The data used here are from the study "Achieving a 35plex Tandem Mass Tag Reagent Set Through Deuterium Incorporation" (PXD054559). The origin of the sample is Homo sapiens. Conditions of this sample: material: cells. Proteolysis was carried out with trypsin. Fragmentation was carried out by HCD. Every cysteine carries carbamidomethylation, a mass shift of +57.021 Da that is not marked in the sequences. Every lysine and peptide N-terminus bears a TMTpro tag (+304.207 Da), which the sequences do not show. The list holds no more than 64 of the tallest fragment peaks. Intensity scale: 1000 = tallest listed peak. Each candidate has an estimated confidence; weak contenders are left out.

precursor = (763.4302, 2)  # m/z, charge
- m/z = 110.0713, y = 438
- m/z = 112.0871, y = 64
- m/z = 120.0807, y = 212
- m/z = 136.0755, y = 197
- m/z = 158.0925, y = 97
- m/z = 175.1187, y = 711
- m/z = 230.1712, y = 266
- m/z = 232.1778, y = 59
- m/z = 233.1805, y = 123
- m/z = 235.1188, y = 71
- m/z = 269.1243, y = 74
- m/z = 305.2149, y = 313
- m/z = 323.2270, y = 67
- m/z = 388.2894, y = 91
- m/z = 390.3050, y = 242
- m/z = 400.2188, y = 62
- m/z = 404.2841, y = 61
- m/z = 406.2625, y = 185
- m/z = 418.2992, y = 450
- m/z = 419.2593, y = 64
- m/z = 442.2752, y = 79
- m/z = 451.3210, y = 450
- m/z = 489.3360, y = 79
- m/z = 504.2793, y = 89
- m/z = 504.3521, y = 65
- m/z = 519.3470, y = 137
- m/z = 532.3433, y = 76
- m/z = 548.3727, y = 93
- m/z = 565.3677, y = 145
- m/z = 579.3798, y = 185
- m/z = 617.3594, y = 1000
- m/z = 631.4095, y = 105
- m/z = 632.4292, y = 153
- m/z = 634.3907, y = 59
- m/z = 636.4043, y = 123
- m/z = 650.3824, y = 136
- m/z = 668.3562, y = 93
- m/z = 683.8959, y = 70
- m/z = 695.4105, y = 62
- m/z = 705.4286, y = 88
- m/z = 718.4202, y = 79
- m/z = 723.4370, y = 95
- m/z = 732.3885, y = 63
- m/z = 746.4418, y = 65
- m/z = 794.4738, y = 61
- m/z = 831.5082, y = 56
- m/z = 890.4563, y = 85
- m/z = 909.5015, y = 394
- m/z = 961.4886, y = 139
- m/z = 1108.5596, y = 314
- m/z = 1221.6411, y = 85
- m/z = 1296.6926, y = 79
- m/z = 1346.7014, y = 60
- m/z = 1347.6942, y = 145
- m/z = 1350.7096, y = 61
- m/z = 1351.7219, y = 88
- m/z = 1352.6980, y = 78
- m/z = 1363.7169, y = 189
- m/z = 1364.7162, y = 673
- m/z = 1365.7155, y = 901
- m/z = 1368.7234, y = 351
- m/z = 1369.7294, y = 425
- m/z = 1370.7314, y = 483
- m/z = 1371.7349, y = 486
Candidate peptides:
1. LFASADISLER (99%)
Modifications: only the fixed ones
Calculated monoisotopic mass: 1524.8472 Da
Mass error: -0.9 ppm
Matched intensity: 38%
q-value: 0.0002
Taxon: Homo sapiens
Interpreted peaks: 112.0871 [Imm-R-NH3], 120.0807 [Imm-F], 158.0925 [y1-NH3], 175.1187 [y1], 305.2149 [cleaved tag], 390.3050 [a1], 400.2188 [y3-NH3], 418.2992 [b1], 504.2793 [y4], 565.3677 [b2], 617.3594 [y5], 636.4043 [b3], 705.4286 [b4-H2O], 723.4370 [b4], 732.3885 [y6], 794.4738 [b5], 890.4563 [y8], 909.5015 [b6], 961.4886 [y9], 1108.5596 [y10]